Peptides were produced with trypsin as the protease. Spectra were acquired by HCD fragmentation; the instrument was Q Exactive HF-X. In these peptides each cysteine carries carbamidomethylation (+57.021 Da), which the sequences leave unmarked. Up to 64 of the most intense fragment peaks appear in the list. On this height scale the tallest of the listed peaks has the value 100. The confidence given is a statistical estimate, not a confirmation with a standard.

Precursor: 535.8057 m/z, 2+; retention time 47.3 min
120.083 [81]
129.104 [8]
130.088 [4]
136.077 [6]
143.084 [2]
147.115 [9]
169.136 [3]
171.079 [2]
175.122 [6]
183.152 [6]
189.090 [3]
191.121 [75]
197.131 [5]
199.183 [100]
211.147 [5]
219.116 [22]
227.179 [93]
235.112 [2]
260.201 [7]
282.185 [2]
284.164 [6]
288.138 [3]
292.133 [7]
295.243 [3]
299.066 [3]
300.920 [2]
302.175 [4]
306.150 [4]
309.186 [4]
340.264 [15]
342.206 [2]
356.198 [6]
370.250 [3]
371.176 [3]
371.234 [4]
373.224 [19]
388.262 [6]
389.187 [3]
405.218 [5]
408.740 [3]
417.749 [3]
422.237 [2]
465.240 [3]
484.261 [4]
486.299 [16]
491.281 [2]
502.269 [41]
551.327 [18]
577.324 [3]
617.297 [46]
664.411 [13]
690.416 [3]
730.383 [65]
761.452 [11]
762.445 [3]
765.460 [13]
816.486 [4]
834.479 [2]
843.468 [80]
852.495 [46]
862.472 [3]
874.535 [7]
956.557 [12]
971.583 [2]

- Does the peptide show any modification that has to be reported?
  No modification to report.

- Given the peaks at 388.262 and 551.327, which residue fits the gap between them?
  Subtraction gives 163.065, which matches the residue mass of tyrosine (Y) (163.063).

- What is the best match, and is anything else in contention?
  AFSTLYQLK (prob. 99%)

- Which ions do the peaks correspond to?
  y1 at 147.115; y2 at 260.201; y3 at 388.262; y4 at 551.327; y5 at 664.411; y6 at 765.460; y7 at 852.495; b2 at 219.116; b3 at 306.150; y1-H2O at 129.104; y1-NH3 at 130.088; y3-H2O at 370.250; y3-NH3 at 371.234; y7-H2O at 834.479; y7-H2O²⁺ at 417.749; y8-H2O²⁺ at 491.281; b3-H2O at 288.138; b4-H2O at 389.187; b5-H2O at 502.269; a2 at 191.121; STL-H2O internal at 284.164; STL internal at 302.175; LYQ internal at 405.218; STLY internal at 465.240; immonium F at 120.083; immonium Y at 136.077
Another precursor seems to contribute: ILILDEPTR (2+), giving y1 at 175.122; b2 at 227.179; b3 at 340.264; y3 at 373.224; y5 at 617.297; y6 at 730.383; y7 at 843.468; y8 at 956.557